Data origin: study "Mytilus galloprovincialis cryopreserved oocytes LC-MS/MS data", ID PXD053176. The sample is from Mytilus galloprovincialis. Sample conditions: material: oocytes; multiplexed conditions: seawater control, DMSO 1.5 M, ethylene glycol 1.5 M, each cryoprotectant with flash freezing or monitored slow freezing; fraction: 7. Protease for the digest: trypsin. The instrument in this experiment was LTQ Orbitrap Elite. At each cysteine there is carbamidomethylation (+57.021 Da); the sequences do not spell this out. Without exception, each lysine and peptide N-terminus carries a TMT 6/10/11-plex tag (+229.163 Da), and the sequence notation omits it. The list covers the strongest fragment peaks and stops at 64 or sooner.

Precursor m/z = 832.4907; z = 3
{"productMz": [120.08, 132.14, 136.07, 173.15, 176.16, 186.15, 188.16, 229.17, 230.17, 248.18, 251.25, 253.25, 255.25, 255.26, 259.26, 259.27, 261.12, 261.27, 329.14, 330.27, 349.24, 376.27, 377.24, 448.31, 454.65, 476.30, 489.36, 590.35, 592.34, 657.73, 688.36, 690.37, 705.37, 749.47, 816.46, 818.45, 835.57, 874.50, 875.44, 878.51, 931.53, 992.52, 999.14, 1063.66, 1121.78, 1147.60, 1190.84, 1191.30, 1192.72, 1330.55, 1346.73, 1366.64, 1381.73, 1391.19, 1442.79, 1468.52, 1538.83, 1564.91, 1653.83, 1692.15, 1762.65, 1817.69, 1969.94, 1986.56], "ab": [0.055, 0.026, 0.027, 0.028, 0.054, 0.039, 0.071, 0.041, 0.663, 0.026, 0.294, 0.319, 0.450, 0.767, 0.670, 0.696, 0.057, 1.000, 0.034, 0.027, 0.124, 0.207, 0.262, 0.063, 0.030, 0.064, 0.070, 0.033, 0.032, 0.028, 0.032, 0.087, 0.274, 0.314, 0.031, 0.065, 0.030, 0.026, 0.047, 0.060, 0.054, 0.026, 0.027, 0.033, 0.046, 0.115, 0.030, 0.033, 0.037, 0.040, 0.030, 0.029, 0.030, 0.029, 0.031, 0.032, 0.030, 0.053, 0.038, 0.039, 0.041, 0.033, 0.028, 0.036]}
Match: FVNDLLTDKLEPYLK (99%)
Mods: only the fixed ones; Chemical formula: C109[13C]12H194N21[15N]3O31; Theoretical neutral mass: 2494.4655 Da; Protein: Protein disulfide-isomerase (MGAL_10B041861, A0A8B6G1S8); Position in protein: 338-352; Protein's organism: Mytilus galloprovincialis; Stretches of unproven order: T7-D8, K9-L10, P12-Y13
Ions assigned:
F immonium: 120.08
Y immonium: 136.07
tag ion: 230.17
internal-VND: 329.14
a1: 349.24
y1: 376.27
b1: 377.24
a2: 448.31
b2: 476.30
y2: 489.36
b3: 590.35
b4: 705.37
y4: 749.47
b5: 818.45
y5: 878.51
b6: 931.53
b8: 1147.60
y9: 1564.91